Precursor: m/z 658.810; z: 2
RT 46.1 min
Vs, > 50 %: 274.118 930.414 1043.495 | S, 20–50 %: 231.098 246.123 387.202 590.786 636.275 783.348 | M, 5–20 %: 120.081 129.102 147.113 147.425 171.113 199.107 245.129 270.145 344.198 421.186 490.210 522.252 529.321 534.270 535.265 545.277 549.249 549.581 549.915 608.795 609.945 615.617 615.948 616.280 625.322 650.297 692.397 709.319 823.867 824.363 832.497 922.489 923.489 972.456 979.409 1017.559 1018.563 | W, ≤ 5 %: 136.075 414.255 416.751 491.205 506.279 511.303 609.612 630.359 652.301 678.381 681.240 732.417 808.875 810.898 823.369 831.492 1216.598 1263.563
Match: SWIFFSQC(+57.02)NK - confident
Mods: carbamidomethylation on C8 | Bond coverage: 7 of 9 | Stretches of unproven order: S1-W2, C8-N9
Ions assigned: 147.113: y1, 421.186: y3, 549.249: y4, 636.275: y5, 783.348: y6, 930.414: y7, 1043.495: y8, 522.252: y8(2+), 274.118: b2, 387.202: b3, 534.270: b4, 129.102: y1-H2O, 246.123: a2, 506.279: a4, 650.297: p-NH3(2+), 120.081: Imm-F

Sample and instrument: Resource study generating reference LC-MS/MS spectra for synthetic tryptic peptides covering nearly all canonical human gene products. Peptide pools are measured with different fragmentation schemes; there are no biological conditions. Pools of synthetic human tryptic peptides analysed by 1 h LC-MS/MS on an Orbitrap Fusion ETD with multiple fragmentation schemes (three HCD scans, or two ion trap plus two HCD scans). The sample: run type: standard. The data were collected using HCD fragmentation. The peptides are synthetic standards.